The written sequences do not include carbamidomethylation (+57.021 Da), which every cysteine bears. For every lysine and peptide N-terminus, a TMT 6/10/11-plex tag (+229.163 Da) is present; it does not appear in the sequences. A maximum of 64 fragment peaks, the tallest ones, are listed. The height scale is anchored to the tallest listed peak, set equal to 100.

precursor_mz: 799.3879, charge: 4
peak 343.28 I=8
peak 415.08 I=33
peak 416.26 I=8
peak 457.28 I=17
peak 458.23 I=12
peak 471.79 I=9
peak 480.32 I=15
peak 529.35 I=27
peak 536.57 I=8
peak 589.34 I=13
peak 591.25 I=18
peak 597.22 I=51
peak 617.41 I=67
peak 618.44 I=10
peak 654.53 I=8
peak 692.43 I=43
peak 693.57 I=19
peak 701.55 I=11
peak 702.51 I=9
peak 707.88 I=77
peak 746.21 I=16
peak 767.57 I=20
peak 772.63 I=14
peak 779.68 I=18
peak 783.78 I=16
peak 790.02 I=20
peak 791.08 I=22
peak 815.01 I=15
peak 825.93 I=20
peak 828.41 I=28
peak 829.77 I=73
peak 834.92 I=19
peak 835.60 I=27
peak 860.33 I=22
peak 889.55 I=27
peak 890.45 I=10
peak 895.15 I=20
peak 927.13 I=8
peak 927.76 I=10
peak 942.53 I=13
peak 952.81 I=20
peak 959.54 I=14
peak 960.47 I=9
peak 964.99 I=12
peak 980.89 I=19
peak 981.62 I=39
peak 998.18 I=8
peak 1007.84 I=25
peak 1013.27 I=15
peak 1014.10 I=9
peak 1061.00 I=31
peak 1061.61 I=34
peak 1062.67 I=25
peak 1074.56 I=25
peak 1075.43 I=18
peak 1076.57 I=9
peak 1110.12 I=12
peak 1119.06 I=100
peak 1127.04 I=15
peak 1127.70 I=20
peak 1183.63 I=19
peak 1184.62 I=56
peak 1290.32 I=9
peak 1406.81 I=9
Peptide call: INCPNMDCGDCAKEELHYLLQR
Match confidence: almost certain
Other possibilities: none found
Modifications: only the fixed ones; Explained intensity: 48%; Cleavages seen: 17 of 21; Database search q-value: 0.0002; Protein match: ADP-ribosylation factor 1 (PAPYR_8108, A0ABQ8UBF6); Protein positions: 134-155; Order not shown by the fragments: P4-N5, L16-H17, L19-Q21
Peaks accounted for: 343.28 (b1); 457.28 (b2); 471.79 (y7²⁺); 529.35 (y4); 536.57 (y8²⁺); 589.34 (a3); 597.22 (y12³⁺); 617.41 (b3); 618.44 (b3+i); 654.53 (y14³⁺); 692.43 (y5); 693.57 (y5+i); 707.88 (y15³⁺); 779.68 (y10²⁺); 783.78 (b11²⁺ or y17-H2O³⁺); 790.02 (y17³⁺); 815.01 (y11²⁺); 828.41 (b5); 860.33 (y19³⁺); 895.15 (y12²⁺); 942.53 (y7); 952.81 (y13²⁺); 959.54 (b6); 960.47 (b6+i); 998.18 (b13²⁺); 1007.84 (b21³⁺); 1061.00 (y15²⁺); 1074.56 (b7); 1075.43 (b7+i); 1127.04 (b15²⁺); 1183.63 (b16²⁺ or y9-NH3)

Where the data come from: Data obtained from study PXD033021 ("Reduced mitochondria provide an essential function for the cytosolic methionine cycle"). Sampled organism(s): Paratrimastix pyriformis. The sample: material: cells; tmt channels: differential centrifugation subcellular fractions (LOPIT). The protease used was trypsin. Acquisition: CID on Orbitrap Fusion. Fragment masses are of low resolution, good to about 0.5 m/z.